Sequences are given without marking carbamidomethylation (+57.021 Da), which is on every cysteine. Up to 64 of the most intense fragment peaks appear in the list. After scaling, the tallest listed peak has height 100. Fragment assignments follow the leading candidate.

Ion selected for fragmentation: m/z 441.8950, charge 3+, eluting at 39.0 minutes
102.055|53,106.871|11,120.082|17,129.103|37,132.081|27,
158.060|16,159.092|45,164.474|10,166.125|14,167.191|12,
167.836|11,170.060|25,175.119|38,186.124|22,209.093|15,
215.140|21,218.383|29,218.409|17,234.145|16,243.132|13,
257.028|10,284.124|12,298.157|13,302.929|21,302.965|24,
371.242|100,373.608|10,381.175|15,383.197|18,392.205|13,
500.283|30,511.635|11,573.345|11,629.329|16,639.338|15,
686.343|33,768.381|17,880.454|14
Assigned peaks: y1+ = 175.119, y3+ = 371.242, y3++ = 186.124, y4+ = 500.283, y5+ = 629.329, y6+ = 686.343, y7++ = 392.205, y8+ = 880.454, y7-H2O++ = 383.197, b2-NH3+ = 298.157, PGE internal = 284.124, EPPG internal = 381.175, imm(E) = 102.055, imm(W) = 159.092
Match: WKEPPGEEPVR
Assignment confidence: 99%
Formula: C60H90N16O18
Share of listed intensity explained: 51%
Bond coverage: 7 of 10
Protein match: Spindlin interactor and repressor of chromatin-binding protein (SPINDOC, Q9BUA3)
Location: 219-229
Organism: Homo sapiens
Stretches of unproven order: W1-E3, P9-V10

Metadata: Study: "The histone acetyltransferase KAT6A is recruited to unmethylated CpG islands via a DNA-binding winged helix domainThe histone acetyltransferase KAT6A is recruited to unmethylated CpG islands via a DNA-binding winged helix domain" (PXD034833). The biological material was derived from Homo sapiens. Recorded for this sample: strain: HEK293; material: cells; extract: FLAG immunoprecipitation. The digestion used trypsin. Note that the data were acquired on Q Exactive HF with HCD fragmentation.